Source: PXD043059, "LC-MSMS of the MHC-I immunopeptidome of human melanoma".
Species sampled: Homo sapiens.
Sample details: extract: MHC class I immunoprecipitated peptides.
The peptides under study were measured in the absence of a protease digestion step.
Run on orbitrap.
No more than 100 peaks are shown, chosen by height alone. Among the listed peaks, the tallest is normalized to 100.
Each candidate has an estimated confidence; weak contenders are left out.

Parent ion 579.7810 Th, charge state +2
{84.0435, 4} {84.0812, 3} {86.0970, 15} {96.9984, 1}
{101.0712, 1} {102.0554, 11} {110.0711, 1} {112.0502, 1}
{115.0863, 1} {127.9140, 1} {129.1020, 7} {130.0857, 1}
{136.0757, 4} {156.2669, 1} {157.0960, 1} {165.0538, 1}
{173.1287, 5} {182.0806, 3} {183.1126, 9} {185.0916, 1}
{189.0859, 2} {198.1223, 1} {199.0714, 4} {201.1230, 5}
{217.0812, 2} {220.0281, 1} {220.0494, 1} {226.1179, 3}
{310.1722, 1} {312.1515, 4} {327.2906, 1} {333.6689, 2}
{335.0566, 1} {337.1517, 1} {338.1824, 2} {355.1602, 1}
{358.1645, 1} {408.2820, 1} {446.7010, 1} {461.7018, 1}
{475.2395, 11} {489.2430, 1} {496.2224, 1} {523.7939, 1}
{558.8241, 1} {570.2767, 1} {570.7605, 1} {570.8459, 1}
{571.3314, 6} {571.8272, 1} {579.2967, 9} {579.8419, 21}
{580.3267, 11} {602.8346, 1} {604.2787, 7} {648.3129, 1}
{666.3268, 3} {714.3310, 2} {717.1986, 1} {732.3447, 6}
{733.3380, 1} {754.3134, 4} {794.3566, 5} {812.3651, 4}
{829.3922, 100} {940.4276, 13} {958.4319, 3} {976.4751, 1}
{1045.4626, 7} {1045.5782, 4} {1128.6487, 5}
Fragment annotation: y1 +Y (182.0806); y2 +R (338.1824); y3 +H (475.2395); y4 +E (604.2787); y5 +Q (732.3447); y6 +P (829.3922); y7 +E (958.4319); y8 +S (1045.4626); b2 +LS (201.1230); b8++ (489.2430); y5-H2O (714.3310); y5-NH3++ (358.1645); y6-NH3 (812.3651); y7-H2O (940.4276); b2-H2O (183.1126); b3-H2O (312.1515); a2 (173.1287); int SE-CO (189.0859); int PQ-CO (198.1223); int SE-H2O (199.0714); int SE (217.0812); int PQ (226.1179); int EPQ-H2O (337.1517); int EPQ (355.1602); Imm-E-H2O (84.0435); Imm-L/I (86.0970); Imm-Q (101.0712); Imm-E (102.0554); Imm-H (110.0711); Imm-Y (136.0757)
Plausible peptides:
1. LSEPQEHRY (prob. 99%)
PTMs: none
Share of listed intensity explained: 69%
Cleavages seen: 8 of 8
Species: Homo sapiens
Neutral mass: 1157.547 Da